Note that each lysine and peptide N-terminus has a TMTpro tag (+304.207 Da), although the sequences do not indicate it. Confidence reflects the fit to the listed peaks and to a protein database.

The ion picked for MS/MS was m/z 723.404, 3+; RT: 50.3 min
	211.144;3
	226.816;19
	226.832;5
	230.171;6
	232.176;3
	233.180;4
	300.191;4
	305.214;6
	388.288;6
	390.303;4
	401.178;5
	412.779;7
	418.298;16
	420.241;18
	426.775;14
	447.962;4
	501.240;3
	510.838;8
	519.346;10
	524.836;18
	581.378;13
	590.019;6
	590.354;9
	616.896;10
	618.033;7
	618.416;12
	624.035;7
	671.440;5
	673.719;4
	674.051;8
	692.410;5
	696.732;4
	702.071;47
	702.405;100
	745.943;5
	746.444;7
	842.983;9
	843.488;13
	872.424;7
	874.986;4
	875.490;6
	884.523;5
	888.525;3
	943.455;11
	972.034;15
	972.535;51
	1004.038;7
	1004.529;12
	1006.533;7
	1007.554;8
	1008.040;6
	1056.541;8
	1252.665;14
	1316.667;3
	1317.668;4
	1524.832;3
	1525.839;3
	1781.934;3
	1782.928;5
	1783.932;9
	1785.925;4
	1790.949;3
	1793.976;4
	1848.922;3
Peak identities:
305.21,cleaved tag
401.18,y3-NH3
420.24,b1
426.78,b2++
501.24,y4-CH4SO
524.84,b4++
581.38,b5++
616.90,b6++
702.07,p-CH4SO+++
702.41,p-CH4SO+++ M+1
745.94,b9++
746.44,b9++ M+1
842.98,y13-CH4SO++
843.49,y13-CH4SO++ M+1
872.42,y8-CH4SO
874.99,y13++
875.49,y13++ M+1
943.46,y9-CH4SO
1056.54,y10-CH4SO
1252.67,y12-CH4SO
1316.67,y12
1317.67,y12 M+1
Ranked matches:
  DKPVLAGNSIM(+15.99)QDR, probability 90%
Formula: C80[13C]14H160N22[15N]4O29S; Monoisotopic mass: 2167.1916 Da; Intensity explained: 50%; Bonds covered: 6 of 13; Precursor neutral mass: 2167.190 Da

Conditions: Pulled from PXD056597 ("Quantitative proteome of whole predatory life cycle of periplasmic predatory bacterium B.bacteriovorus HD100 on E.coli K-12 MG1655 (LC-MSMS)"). Origin (species): Bdellovibrio bacteriovorus HD100. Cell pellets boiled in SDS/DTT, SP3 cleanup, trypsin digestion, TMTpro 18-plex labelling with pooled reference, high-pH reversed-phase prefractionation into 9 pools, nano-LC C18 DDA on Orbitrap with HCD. Sample details: strain: HD100 and K-12 MG1655; material: cell pellet; genotype: wild type; medium: Ca/HEPES buffer. The protease here was trypsin. Instrument = Orbitrap Fusion Lumos.